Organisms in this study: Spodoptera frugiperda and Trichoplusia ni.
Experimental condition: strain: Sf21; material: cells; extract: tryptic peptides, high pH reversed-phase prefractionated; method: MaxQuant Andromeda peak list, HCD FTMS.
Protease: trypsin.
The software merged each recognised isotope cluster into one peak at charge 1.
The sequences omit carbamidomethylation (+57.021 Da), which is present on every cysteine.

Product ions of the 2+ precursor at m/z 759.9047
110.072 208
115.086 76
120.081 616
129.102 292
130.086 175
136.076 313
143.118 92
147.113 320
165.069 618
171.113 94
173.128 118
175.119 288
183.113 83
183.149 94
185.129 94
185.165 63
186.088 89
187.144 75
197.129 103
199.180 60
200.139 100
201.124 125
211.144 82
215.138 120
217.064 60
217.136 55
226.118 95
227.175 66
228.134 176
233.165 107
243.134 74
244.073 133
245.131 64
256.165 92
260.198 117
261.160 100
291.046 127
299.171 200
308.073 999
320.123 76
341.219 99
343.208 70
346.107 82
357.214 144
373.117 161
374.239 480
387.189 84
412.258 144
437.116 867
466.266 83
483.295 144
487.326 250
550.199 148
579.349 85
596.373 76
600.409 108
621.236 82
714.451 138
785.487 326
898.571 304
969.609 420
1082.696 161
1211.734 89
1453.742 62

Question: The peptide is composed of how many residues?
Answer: Residue count: 13.

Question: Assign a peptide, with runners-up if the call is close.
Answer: M[Oxidation]CEIALANLINLK
Confidence in the match: near certain
Not ruled out: none

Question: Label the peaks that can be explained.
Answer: 147.113 y_1, 260.198 y_2, 374.239 y_3, 487.326 y_4, 600.409 y_5, 714.451 y_6, 785.487 y_7, 898.571 y_8, 969.609 y_9, 1082.696 y_10, 1211.734 y_11, 308.073 b_2, 437.116 b_3, 550.199 b_4, 621.236 b_5, 129.102 y_1-H2O, 130.086 y_1-NH3, 357.214 y_3-NH3, 244.073 b_2-CH4SO, 373.117 b_3-CH4SO, 185.129 int IA, 186.088 int AN, 199.180 int LI-CO, 200.139 int NL-CO, 215.138 int EI-CO, 227.175 int LI, 228.134 int NL, 243.134 int EI, 256.165 int ALA, 299.171 int LAN, 341.219 int NLI, 412.258 int LANL

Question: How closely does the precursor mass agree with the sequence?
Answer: From the calculated m/z, 759.9046, an error of +0.2 ppm follows.